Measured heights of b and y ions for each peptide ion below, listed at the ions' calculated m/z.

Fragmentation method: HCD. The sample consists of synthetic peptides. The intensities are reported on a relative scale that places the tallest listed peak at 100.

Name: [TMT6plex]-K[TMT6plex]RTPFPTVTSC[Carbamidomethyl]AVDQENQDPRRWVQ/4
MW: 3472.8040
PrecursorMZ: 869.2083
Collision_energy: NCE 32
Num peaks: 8
147.076 12 y1
421.243 100 y6++
599.807 6 y9++
728.358 18 y11++
841.479 6 y6
903.011 6 b12++
1010.059 24 b14++
1317.173 12 b19++

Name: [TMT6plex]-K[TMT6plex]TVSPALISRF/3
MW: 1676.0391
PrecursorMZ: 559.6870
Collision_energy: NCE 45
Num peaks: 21
166.086 4 y1
294.218 21 b1++
322.187 7 y2
344.742 50 b2++
394.276 30 b3++
409.219 9 y3
437.792 62 b4++
486.318 11 b5++
521.837 100 b6++
578.379 26 b7++
587.428 7 b1
634.921 2 b8++
635.388 10 y5
706.425 10 y6
803.477 17 y7
874.576 4 b4
890.509 12 y8
989.578 4 y9
1042.666 4 b6
1090.625 7 y10
1155.750 1 b7

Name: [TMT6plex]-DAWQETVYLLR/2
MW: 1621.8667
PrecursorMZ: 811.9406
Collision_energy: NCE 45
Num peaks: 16
175.119 91 y1
288.203 9 y2
345.197 100 b1
401.287 10 y3
416.234 58 b2
564.350 8 y4
602.314 50 b3
663.419 6 y5
730.372 36 b4
764.466 7 y6
859.415 30 b5
893.509 4 y7
960.462 19 b6
1021.568 5 y8
1059.531 5 b7
1278.684 7 y10

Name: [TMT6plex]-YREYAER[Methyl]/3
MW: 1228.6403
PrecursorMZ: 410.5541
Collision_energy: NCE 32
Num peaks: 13
189.135 90 y1
275.171 28 b2++
276.642 7 y4++
318.177 30 y2
339.692 16 b3++
389.214 100 y3
393.234 27 b1
419.214 9 y6++
421.224 10 b4++
456.742 28 b5++
521.264 42 b6++
552.278 70 y4
681.320 29 y5

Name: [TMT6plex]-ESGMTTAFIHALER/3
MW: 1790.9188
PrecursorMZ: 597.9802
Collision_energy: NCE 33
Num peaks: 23
175.119 23 y1
304.162 4 y2
313.174 53 y5++
369.716 3 y6++
417.246 15 y3
443.251 5 y7++
446.245 3 b2
488.283 56 y4
503.266 27 b3
625.342 100 y5
634.307 31 b4
652.829 12 b10++
688.348 6 b11++
717.364 15 y13++
735.354 22 b5
738.426 49 y6
836.402 24 b6
885.494 39 y7
907.439 52 b7
956.531 20 y8
1054.508 45 b8
1057.579 10 y9
1167.592 12 b9

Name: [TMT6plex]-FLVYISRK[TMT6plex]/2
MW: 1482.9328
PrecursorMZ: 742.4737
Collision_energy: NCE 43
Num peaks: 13
376.276 36 y1
377.239 100 b1
490.323 79 b2
532.377 3 y2
589.391 55 b3
619.409 3 y3
732.493 4 y4
752.454 25 b4
865.539 5 b5
895.556 4 y5
952.570 4 b6
994.625 3 y6
1107.709 4 y7